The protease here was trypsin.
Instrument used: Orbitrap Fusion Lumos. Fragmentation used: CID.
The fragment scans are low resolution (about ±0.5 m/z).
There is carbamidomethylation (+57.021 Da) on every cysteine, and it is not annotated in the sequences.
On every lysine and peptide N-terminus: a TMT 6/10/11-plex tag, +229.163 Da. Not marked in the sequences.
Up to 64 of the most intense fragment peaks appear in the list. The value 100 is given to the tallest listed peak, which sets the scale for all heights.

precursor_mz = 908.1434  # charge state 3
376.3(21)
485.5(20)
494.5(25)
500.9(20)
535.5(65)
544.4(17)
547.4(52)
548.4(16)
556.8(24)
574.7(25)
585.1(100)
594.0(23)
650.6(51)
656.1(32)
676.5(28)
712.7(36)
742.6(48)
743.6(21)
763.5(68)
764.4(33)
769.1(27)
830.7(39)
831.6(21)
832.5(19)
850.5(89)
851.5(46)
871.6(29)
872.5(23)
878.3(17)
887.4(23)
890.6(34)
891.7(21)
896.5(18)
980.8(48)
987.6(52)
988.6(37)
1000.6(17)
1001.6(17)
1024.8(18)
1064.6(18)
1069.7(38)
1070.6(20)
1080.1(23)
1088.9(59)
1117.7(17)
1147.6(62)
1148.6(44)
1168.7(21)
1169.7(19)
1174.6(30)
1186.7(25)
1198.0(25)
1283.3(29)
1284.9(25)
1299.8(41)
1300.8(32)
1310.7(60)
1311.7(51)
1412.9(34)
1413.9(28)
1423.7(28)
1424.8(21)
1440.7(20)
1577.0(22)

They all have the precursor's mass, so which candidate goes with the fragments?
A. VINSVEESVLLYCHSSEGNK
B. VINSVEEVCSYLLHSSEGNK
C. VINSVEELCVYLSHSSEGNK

A: VINSVEESVLLYCHSSEGNK. The matched b and y ions number 25 for A, 15 for B and 16 for C.

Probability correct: 0.99
What each peak is: {"376.3": "y1", "494.5": "y7^2+", "500.9": "b7^2+", "544.4": "b8^2+", "547.4": "y3", "548.4": "y3 isotope", "594.0": "b9^2+", "650.6": "b10^2+", "656.1": "y9^2+", "676.5": "y4", "712.7": "y10^2+", "742.6": "b5", "743.6": "b5 isotope", "763.5": "y5", "764.4": "y5 isotope", "769.1": "y11^2+", "850.5": "y6", "851.5": "y6 isotope", "871.6": "b6", "980.8": "b15^2+", "987.6": "y7", "988.6": "y7 isotope", "1000.6": "b7", "1069.7": "b8-18", "1088.9": "b17^2+", "1147.6": "y8", "1148.6": "y8 isotope", "1168.7": "b9-18", "1174.6": "b19^2+", "1186.7": "b9", "1198.0": "y19^2+", "1299.8": "b10", "1300.8": "b10 isotope", "1310.7": "y9", "1311.7": "y9 isotope", "1412.9": "b11", "1413.9": "b11 isotope", "1423.7": "y10", "1424.8": "y10 isotope"}